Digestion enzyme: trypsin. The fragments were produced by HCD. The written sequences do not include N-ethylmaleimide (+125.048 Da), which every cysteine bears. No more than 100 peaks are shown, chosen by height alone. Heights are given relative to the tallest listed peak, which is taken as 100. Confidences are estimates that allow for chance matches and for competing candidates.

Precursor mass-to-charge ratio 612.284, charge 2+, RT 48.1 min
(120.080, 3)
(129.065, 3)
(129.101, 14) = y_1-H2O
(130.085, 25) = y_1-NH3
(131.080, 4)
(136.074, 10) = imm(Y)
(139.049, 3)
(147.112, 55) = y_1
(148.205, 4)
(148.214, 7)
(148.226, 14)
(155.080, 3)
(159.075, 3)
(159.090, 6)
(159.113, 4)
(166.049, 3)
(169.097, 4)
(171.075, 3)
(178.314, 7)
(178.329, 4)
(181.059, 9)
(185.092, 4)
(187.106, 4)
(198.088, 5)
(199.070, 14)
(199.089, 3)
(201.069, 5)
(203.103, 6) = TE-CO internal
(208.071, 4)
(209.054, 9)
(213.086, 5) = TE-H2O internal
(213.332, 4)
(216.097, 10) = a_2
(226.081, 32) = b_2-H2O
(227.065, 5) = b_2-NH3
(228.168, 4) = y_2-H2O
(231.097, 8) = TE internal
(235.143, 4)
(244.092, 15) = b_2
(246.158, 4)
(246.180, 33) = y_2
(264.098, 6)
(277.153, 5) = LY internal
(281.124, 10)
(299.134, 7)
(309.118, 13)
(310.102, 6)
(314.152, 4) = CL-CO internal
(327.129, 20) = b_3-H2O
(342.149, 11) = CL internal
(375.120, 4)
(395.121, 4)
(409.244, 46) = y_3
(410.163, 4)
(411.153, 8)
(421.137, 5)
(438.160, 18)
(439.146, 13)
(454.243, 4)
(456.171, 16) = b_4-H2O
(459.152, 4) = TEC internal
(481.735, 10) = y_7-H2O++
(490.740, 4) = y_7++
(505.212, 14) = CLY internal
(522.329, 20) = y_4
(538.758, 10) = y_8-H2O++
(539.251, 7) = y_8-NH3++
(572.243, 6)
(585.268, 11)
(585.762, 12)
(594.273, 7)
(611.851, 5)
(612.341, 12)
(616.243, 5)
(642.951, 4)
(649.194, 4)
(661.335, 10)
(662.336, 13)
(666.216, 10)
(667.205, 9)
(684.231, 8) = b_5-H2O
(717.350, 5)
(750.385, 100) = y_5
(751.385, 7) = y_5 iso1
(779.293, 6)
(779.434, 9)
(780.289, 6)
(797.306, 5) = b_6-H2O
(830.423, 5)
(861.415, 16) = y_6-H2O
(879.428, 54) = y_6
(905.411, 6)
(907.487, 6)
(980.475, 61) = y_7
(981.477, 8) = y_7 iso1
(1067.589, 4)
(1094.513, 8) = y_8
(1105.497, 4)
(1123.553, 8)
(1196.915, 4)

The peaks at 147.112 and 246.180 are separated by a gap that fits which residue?
A residue mass of 99.068, that of valine (V), matches the observed gap of 99.068.

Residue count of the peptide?
Its length is 9 residues.

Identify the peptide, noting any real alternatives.
- ENTECLYVK: 99%

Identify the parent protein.
Homoisocitrate dehydrogenase (Rt10032_c02g1223, A0A511KBA0, Rhodotorula toruloides), residues 136 to 144 (shared; other genes: 2).

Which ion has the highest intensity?
m/z 750.385 = y_5; the last 5 residues (CLYVK), charge 1+.

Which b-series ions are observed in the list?
b2.